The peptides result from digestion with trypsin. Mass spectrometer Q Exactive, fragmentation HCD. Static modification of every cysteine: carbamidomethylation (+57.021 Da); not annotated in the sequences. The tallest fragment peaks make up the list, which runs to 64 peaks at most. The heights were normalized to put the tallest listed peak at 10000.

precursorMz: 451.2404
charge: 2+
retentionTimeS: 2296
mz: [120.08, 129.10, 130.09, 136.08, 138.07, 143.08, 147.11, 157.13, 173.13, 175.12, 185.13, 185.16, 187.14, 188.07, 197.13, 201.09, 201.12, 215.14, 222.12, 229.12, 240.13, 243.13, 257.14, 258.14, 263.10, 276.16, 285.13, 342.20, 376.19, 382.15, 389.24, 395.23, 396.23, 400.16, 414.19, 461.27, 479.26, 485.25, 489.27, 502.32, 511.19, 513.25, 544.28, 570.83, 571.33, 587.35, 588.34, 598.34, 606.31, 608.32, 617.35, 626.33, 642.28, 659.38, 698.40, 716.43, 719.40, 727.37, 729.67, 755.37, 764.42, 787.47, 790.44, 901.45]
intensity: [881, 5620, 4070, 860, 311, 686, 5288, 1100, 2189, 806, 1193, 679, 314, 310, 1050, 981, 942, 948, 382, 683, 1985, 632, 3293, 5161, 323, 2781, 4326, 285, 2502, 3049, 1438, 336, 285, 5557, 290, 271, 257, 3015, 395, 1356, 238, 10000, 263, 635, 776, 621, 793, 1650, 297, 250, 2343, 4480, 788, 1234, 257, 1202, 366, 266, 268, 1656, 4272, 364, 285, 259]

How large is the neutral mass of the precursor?
First m/z − 1.00728, then × 2: 900.466 Da.

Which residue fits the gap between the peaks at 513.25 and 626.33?
They sit 113.08 apart, and that matches leucine or isoleucine (L/I) (residue mass 113.08).

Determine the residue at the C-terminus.
Lysine, i.e. K.

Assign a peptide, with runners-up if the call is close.
HFDIIEK
Assignment confidence: very strong, 99%

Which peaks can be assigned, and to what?
- b4+, 513.25
- y1-H2O+, 129.10
- b3+, 400.16
- y1+, 147.11
- y2-H2O+, 258.14
- b5+, 626.33
- b2+, 285.13
- y6+, 764.42
- y1-NH3+, 130.09
- a2+, 257.14
- b3-H2O+, 382.15
- a4+, 485.25
- y2+, 276.16
- int FDI, 376.19
- y5+, 617.35
- b6+, 755.37
- a5+, 598.34
- y3+, 389.24
- y4+, 502.32
- int IE-CO, 215.14
- int DI-CO, 201.12
- F immonium, 120.08
- int DI, 229.12
- int IE, 243.13
- int FDII, 489.27
- int FD, 263.10
- int DII, 342.20
- a6+, 727.37
- b5-H2O+, 608.32

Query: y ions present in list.
y1, y2, y3, y4, y5 and y6.

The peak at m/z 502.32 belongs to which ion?
The ion at m/z 502.32 is y4+, corresponding to the last 4 residues (IIEK), charge 1+.